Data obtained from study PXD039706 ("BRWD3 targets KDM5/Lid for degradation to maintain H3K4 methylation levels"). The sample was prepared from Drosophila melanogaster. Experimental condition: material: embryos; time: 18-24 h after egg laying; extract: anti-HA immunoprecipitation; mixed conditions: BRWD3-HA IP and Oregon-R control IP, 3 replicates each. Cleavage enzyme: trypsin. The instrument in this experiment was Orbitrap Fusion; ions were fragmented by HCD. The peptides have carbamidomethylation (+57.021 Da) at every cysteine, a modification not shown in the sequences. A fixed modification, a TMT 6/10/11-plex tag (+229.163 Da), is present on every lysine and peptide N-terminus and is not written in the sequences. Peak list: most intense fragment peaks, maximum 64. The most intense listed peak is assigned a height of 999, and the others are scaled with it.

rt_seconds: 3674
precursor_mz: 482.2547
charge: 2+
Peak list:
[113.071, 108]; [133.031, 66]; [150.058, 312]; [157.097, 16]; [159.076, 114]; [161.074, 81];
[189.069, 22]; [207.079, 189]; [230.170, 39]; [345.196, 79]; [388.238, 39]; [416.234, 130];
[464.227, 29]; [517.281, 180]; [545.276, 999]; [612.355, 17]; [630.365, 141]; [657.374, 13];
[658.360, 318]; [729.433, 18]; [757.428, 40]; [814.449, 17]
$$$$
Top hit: DAEIVGM
Posterior probability: 0.99
Other possibilities: -
Formula: C38[13C]4H71N8[15N]O14S
Calculated mass: 962.4946 Da
Mass error: +0.3 ppm
Bonds covered: 6 of 6
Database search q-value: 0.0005
Residues the ladder does not order: none
Annotated peaks: y1 (150.058), internal-VG (157.097), y2-H2O (189.069), y2 (207.079), tag ion (230.170), b1 (345.196), a2 (388.238), b2 (416.234), a3 (517.281), b3 (545.276), a4 (630.365), b4 (658.360), a5 (729.433), b5 (757.428), b6 (814.449)